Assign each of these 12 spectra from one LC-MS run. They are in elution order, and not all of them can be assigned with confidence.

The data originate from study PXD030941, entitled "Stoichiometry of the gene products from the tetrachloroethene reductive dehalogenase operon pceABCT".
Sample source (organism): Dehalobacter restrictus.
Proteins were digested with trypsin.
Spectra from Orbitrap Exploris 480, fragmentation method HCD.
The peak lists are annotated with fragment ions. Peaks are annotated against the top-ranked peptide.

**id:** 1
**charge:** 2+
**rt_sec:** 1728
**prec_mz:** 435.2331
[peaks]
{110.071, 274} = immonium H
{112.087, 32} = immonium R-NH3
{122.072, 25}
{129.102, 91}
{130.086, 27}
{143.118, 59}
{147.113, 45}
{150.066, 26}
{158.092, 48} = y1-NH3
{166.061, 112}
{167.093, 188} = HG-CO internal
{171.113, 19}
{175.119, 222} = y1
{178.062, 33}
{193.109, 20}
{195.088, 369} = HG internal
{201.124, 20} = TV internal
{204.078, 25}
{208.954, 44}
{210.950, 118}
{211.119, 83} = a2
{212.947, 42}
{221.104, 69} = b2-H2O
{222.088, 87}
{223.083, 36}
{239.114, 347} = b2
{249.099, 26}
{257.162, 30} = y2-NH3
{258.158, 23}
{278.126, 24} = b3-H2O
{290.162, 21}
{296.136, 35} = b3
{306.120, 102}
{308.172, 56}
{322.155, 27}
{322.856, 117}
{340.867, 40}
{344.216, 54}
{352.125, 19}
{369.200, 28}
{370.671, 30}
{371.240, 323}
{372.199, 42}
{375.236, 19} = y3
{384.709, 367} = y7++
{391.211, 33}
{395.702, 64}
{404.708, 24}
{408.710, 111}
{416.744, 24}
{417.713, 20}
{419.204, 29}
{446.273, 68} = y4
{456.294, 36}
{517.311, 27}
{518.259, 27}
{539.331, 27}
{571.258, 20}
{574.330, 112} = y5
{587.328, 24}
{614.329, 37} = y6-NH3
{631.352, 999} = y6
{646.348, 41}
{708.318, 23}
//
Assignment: THGQATVR, confident
Calculated monoisotopic mass: 868.4515 Da | Error: +0.2 ppm | Backbone bonds with an ion: 6 of 7 | Protein: Gfo/Idh/MocA family oxidoreductase (GQ588_13370, A0A857DLT1) | Species: Dehalobacter restrictus

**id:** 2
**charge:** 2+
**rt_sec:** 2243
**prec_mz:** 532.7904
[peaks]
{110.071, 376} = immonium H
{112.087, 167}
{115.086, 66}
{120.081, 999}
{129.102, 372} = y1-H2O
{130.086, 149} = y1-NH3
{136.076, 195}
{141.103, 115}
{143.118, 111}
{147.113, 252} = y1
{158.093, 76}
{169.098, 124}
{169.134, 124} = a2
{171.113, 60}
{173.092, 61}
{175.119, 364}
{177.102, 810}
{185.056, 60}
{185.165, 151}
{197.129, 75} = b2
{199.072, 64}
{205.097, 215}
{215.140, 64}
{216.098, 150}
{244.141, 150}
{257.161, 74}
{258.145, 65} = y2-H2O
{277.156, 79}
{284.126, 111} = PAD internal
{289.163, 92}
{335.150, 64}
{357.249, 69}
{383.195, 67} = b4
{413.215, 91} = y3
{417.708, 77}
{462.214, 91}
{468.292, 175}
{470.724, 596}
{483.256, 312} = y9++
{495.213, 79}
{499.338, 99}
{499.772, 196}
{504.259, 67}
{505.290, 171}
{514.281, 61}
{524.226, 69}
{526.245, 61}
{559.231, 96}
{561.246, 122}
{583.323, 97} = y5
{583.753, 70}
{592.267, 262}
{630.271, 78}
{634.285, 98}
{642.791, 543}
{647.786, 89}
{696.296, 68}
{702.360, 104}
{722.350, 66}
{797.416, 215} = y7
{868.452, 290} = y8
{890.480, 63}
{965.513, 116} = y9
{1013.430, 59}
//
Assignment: VPADVVAHEK, confident
Calculated monoisotopic mass: 1063.5662 Da | Error: +0.0 ppm | Backbone bonds with an ion: 7 of 9 | Protein: Elongation factor Ts (tsf, A0A857DHD2) | Species: Dehalobacter restrictus

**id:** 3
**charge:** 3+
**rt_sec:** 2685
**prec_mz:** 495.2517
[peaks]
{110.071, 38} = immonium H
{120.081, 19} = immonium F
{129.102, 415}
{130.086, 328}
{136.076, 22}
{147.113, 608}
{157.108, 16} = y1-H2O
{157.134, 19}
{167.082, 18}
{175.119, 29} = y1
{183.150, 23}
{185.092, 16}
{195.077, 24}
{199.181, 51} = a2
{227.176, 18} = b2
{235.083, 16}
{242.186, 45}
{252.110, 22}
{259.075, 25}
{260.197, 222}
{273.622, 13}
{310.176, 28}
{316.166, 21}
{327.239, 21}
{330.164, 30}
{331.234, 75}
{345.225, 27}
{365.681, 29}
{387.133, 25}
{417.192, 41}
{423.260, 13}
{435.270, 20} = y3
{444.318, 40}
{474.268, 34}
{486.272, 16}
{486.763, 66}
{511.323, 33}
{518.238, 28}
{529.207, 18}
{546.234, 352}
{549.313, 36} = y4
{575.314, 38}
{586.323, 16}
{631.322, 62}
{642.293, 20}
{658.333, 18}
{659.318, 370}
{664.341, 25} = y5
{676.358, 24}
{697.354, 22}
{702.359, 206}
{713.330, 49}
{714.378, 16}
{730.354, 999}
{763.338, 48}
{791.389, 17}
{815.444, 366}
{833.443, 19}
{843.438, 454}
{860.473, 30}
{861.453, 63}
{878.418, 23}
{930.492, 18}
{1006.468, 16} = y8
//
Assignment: IINHNNNN(+0.98)NFLR, possible / IINHN(+0.98)NNNNFLR, unlikely

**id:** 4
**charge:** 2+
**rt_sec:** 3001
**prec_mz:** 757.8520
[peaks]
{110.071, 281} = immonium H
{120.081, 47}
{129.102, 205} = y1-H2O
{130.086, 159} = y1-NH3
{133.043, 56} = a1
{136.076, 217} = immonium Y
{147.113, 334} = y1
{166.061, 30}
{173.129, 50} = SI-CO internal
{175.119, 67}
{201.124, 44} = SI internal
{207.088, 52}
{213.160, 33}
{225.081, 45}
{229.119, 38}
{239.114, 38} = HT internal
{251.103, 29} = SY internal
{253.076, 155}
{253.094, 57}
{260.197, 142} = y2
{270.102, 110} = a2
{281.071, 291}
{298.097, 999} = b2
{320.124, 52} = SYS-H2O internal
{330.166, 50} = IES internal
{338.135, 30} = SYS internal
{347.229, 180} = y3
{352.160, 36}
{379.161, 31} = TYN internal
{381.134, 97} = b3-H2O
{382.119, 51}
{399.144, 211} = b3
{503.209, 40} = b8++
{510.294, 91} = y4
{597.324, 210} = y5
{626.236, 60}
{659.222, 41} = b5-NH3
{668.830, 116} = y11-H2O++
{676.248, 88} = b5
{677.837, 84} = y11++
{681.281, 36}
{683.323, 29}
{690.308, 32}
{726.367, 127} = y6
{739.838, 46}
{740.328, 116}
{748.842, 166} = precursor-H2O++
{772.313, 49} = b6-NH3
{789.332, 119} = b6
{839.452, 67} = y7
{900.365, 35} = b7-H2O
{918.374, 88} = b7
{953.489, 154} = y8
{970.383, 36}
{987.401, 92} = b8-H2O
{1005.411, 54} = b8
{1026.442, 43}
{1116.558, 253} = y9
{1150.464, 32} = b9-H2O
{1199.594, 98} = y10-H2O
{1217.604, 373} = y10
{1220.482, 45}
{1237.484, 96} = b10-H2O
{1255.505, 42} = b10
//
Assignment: C(+57.02)HTYNIESYSIK, confident
Calculated monoisotopic mass: 1513.6871 Da | Error: +1.5 ppm | Backbone bonds with an ion: 11 of 11 | Protein: 2-hydroxyacyl-CoA dehydratase (GQ588_12615, A0A857DJ96) | Species: Dehalobacter restrictus

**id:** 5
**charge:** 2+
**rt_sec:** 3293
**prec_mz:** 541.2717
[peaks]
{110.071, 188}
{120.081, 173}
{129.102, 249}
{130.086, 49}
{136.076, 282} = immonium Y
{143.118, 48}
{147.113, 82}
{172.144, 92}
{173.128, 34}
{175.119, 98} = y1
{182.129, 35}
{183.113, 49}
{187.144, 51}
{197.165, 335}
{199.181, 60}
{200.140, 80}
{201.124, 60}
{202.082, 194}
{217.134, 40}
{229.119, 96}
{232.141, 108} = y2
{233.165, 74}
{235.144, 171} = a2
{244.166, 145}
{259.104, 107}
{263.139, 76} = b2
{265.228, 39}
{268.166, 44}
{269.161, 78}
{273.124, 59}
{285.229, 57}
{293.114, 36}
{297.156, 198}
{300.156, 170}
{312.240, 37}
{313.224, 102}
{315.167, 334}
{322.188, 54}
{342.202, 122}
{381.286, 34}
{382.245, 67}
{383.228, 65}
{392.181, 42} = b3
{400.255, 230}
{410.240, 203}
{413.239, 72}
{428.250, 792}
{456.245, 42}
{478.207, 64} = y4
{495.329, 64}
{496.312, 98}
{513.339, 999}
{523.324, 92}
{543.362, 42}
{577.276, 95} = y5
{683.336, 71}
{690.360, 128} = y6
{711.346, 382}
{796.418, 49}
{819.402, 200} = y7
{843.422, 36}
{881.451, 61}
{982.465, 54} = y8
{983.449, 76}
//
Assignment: VYELVMDGR, probable
Calculated monoisotopic mass: 1080.5274 Da | Error: +1.4 ppm | Backbone bonds with an ion: 7 of 8 | Protein: DUF1015 family protein (GQ588_01345, A0A857DFU2) | Species: Dehalobacter restrictus

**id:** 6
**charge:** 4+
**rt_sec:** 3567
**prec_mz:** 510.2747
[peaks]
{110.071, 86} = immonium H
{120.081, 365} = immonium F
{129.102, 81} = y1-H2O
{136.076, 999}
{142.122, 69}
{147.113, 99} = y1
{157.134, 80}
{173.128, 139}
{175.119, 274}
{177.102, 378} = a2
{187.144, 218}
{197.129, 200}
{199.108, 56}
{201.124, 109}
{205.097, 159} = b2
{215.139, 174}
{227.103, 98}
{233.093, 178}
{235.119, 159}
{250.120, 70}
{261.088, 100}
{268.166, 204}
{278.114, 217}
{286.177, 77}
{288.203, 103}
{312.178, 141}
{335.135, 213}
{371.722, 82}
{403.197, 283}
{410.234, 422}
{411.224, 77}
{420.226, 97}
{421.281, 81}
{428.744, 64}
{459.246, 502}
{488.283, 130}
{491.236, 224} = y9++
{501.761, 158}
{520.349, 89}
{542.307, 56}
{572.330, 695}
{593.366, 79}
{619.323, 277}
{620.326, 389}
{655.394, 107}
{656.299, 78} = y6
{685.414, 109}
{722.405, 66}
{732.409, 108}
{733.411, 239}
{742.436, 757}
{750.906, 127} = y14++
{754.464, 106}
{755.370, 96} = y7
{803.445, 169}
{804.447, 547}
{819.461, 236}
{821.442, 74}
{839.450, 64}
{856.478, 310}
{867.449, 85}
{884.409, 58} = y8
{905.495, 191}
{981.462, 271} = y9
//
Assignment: GFVPHPPILVPEVGHGEEK, probable
Calculated monoisotopic mass: 2037.0684 Da | Error: +0.7 ppm | Backbone bonds with an ion: 7 of 18

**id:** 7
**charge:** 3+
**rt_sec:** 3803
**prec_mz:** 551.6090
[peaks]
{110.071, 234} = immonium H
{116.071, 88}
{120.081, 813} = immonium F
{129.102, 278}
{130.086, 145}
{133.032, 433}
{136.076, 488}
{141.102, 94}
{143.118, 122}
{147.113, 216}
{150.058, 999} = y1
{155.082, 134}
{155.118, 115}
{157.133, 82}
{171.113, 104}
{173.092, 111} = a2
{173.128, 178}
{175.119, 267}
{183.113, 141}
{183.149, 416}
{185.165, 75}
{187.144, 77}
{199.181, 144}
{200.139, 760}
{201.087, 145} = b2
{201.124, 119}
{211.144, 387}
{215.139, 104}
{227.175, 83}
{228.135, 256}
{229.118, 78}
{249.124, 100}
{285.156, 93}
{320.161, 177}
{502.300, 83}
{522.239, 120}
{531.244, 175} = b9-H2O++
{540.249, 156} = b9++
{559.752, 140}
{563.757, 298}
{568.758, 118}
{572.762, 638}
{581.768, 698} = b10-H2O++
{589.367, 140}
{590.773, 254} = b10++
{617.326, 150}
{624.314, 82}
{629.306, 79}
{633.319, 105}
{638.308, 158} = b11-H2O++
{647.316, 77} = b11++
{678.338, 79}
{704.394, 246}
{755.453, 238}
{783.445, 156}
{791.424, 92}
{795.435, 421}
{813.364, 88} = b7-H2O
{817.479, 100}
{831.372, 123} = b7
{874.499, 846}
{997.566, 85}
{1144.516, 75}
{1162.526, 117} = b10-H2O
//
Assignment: EALDQHHFTTLPIM, probable
Calculated monoisotopic mass: 1651.8028 Da | Error: +1.4 ppm | Backbone bonds with an ion: 6 of 13 | Protein: Delta-aminolevulinic acid dehydratase (hemB, A0A857DNQ7) | Species: Dehalobacter restrictus

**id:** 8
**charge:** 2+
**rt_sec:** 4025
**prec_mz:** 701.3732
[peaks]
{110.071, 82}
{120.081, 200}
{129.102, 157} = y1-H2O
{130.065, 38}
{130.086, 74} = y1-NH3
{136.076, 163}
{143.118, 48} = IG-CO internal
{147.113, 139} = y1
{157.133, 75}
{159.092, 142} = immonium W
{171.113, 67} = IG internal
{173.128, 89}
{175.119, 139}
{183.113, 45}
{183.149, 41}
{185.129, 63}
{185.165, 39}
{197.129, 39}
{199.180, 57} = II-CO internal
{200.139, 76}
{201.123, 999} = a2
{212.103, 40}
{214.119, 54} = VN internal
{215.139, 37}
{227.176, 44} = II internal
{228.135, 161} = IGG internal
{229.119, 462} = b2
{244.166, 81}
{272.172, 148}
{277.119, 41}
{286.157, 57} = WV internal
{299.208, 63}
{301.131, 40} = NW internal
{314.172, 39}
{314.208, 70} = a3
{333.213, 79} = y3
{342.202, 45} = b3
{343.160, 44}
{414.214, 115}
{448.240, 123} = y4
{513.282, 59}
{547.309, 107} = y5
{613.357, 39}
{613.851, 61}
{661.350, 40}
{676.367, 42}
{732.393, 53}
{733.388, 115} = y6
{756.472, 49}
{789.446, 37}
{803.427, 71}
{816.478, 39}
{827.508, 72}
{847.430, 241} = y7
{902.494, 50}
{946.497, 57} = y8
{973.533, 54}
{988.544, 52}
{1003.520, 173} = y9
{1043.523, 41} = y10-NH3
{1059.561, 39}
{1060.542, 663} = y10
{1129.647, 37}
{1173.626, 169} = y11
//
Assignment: DIIGGVNWVN(+0.98)SVK, confident
Calculated monoisotopic mass: 1400.7300 Da | Error: +1.3 ppm | Backbone bonds with an ion: 10 of 12 | Protein: D-3-phosphoglycerate dehydrogenase (GQ588_01340, A0A857DFJ4) | Species: Dehalobacter restrictus

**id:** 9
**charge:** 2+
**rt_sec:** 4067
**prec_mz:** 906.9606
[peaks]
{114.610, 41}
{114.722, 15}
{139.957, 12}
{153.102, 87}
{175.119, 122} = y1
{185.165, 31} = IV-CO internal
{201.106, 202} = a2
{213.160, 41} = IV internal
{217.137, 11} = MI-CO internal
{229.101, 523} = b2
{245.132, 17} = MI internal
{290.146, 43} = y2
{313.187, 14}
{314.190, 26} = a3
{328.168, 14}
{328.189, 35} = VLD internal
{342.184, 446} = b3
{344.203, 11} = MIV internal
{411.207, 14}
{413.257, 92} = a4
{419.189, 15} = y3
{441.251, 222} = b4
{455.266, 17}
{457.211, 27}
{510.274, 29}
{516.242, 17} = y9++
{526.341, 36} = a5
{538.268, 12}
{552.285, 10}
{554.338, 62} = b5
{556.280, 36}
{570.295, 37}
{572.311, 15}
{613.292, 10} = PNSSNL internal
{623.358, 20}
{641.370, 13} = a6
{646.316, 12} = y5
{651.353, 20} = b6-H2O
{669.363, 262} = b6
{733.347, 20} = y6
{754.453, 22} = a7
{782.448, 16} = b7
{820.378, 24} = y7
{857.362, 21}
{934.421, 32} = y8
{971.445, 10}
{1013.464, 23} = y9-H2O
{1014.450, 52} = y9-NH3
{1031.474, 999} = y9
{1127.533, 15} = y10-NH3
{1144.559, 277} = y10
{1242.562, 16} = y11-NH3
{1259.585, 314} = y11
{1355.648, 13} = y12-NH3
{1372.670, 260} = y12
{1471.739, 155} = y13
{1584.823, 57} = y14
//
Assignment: PMIVLDIPNSSNLEDR, confident
Calculated monoisotopic mass: 1811.9087 Da | Error: -1.2 ppm | Backbone bonds with an ion: 13 of 15 | Protein: 2-hydroxyacyl-CoA dehydratase (GQ588_12615, A0A857DJ96) | Species: Dehalobacter restrictus

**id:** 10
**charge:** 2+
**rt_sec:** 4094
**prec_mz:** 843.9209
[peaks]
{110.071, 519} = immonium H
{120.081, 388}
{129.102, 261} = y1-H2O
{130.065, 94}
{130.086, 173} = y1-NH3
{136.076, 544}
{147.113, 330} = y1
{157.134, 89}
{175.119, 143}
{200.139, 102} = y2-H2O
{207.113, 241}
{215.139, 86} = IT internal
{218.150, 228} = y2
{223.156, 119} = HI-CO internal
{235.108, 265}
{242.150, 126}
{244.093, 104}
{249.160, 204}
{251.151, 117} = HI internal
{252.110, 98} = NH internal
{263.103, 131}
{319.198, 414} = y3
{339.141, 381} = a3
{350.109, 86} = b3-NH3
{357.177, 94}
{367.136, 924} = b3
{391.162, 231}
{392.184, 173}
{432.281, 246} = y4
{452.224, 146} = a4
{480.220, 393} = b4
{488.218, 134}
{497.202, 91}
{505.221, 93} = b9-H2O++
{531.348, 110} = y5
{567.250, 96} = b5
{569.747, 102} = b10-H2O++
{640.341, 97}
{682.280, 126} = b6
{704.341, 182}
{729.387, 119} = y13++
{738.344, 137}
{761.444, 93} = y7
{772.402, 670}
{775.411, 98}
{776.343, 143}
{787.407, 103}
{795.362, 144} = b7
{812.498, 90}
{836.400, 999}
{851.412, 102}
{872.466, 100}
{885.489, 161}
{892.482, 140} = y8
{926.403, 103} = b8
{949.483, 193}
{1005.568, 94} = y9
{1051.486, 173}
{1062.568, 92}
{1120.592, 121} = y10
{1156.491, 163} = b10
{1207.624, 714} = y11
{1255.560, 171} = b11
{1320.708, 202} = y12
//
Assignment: N(+0.98)NHISDIMTEVITAK, possible / NN(+0.98)HISDIMTEVITAK, possible
Protein: MBL fold metallo-hydrolase (GQ588_04805, A0A857DI53) | Species: Dehalobacter restrictus

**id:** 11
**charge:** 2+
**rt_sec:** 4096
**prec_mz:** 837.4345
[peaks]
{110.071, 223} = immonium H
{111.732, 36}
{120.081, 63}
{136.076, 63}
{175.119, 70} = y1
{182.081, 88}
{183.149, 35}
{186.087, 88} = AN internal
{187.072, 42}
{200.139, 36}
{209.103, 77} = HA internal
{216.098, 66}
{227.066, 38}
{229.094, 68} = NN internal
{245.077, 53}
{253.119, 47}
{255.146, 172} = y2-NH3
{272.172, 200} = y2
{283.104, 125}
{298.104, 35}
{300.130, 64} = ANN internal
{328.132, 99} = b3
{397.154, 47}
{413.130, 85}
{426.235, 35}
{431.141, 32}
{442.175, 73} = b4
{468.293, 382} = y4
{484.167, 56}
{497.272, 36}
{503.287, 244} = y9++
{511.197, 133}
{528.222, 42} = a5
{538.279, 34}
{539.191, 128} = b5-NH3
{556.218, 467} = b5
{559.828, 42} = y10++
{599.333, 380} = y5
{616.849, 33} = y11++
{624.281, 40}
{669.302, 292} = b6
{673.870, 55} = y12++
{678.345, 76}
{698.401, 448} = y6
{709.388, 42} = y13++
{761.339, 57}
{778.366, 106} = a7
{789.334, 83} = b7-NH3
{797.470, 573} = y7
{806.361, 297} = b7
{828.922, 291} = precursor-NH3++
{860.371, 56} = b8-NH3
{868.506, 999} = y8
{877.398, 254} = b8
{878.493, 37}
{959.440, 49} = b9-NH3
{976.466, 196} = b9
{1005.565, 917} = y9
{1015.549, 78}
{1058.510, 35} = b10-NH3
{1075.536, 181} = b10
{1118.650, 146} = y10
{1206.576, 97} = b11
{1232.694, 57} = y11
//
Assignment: C(+39.99)IANNLHAVVMPVPR, likely

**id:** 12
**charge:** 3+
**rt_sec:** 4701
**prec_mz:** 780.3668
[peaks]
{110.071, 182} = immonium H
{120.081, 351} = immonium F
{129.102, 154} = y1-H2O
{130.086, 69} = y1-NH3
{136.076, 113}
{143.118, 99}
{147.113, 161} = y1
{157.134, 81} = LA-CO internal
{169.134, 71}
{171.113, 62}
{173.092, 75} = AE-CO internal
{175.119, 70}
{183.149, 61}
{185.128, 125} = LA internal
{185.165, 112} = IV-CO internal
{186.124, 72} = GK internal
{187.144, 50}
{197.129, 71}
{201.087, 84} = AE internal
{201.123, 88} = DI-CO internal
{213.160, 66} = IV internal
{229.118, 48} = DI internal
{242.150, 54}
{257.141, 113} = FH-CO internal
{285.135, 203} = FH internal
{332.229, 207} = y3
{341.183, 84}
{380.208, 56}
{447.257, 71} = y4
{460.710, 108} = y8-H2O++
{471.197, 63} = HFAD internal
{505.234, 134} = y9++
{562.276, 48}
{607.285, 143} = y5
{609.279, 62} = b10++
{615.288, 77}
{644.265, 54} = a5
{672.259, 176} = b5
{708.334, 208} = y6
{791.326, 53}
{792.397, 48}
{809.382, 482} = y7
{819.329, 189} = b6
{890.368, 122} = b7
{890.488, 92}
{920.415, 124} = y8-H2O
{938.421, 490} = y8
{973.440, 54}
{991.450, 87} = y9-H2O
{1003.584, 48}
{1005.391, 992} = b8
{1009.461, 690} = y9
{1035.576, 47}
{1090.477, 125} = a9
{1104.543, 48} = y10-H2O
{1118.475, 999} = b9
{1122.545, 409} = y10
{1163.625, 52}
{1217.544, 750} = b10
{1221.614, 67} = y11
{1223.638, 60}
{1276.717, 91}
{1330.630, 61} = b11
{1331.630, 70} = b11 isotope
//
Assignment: C(+39.99)PFFHFADIVLAETTC(+57.02)DGKK, likely